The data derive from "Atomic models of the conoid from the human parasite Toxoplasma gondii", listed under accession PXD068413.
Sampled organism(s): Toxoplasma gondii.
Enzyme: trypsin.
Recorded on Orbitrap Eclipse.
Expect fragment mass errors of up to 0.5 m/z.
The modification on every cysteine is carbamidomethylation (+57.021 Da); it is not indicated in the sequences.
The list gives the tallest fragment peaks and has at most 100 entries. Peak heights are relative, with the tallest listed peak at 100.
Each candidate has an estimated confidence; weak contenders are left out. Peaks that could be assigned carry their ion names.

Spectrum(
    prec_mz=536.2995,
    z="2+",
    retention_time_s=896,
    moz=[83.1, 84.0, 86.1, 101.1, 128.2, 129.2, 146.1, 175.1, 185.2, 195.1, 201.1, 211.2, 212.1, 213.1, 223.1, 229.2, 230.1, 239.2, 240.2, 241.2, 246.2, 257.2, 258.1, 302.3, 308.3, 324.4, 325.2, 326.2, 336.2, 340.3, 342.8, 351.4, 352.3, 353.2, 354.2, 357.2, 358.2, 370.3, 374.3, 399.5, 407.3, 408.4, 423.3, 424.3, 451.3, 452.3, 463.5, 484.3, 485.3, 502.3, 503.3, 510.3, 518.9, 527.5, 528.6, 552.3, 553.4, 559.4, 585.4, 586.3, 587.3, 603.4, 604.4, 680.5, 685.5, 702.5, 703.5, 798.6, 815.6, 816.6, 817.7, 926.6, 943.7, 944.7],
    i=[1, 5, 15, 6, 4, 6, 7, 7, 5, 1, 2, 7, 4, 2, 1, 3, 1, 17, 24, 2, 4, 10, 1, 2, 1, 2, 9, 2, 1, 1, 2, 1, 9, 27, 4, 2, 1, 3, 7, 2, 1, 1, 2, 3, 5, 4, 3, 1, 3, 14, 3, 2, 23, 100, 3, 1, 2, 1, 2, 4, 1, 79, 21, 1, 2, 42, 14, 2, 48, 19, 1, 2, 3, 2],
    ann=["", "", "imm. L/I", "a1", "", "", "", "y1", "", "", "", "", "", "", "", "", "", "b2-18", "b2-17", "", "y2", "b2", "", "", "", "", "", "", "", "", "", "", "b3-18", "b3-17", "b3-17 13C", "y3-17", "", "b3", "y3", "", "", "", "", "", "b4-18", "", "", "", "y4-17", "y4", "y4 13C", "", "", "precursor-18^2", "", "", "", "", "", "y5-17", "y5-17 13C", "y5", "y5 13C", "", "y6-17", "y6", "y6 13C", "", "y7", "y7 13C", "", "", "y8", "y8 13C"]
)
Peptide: QQLVTQQAR, 99%
Calculated monoisotopic mass: 1070.5833 Da
Mass error: +1.1 ppm
Share of listed intensity explained: 79%
Bond coverage: 8 of 8
From protein: Uncharacterized protein (TGME49_227000, S8F125)
Species: Toxoplasma gondii